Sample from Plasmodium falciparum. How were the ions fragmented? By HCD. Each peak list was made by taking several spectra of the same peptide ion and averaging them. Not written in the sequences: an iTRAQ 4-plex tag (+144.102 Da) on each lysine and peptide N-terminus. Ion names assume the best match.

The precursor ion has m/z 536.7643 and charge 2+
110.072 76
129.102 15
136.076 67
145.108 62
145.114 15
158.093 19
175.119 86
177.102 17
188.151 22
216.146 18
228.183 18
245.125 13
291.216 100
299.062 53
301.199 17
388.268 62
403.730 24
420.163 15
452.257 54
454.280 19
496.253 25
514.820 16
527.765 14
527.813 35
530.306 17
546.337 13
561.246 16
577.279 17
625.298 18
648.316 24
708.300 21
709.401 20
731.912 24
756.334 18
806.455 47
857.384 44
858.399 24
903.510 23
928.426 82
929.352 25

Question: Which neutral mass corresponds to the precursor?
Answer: 1071.514 Da. Working: subtract the proton mass 1.00728 from the m/z, then multiply by 2.

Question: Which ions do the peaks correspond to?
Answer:
immonium Y 136.076
tag ion 145.108
y1-NH3 158.093
y1 175.119
a1 188.151
b1 216.146
y2-NH3 245.125
y4 496.253
p-H2O^2 527.765
b4 577.279
y5 625.298
b5 648.316
y6 756.334
y7 857.384
y7 iso1 858.399

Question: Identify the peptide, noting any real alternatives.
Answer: ATMEAYSR 99%

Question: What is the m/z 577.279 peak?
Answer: At m/z 577.279 the ion is b4, which denotes the first 4 residues (ATME), charge 1+.

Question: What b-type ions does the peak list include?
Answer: b1, b4 and b5.

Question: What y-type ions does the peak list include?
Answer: y1, y4, y5, y6 and y7.